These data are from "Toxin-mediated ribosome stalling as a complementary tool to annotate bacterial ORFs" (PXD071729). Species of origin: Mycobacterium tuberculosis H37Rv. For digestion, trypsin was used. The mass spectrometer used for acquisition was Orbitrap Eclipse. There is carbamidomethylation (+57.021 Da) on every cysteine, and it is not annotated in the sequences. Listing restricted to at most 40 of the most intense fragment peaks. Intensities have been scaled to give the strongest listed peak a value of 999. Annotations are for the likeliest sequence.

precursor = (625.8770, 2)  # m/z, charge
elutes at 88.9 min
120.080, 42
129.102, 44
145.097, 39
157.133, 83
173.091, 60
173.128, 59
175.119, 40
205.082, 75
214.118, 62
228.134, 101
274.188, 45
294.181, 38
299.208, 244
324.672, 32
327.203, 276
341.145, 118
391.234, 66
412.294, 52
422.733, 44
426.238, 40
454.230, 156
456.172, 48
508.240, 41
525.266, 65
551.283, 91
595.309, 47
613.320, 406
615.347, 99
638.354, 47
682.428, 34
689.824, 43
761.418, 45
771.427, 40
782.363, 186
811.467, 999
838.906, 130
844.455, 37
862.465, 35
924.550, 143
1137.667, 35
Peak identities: 811.467 = y7, 327.203 = b4, 299.208 = a4, 924.550 = y8, 228.134 = b3, 615.347 = y5, 214.118 = int(GGV), 175.119 = y1, 294.181 = int(PVP), 1137.667 = y11
Plausible peptides:
1. IGGVIPVPLTER, almost certain
Mods: none
Calculated monoisotopic mass: 1249.7394 Da
Mass error: +0.0 ppm
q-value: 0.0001
Species: Mycobacterium tuberculosis
Observed mass: 1249.739 Da
Residues whose order the peaks leave open: P6-V7, P8-E11